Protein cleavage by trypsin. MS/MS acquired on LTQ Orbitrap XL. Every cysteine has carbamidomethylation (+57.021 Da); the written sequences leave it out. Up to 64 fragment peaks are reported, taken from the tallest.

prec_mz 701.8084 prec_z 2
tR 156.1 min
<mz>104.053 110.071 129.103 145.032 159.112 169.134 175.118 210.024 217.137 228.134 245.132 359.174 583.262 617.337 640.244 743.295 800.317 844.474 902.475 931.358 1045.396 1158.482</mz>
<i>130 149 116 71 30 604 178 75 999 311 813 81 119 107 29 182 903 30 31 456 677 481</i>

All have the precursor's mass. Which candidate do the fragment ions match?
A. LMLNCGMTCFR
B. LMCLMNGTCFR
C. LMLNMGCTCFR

Best fit: C
How many b and y ions match? 6 for A, 4 for B and 8 for C.

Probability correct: 99%
Peak assignments: 104.053 imm(M) | 175.118 y1 | 217.137 a2 | 228.134 internal LN | 245.132 b2 | 359.174 internal MLN | 583.262 y4 | 743.295 y5 | 800.317 y6 | 931.358 y7 | 1045.396 y8 | 1158.482 y9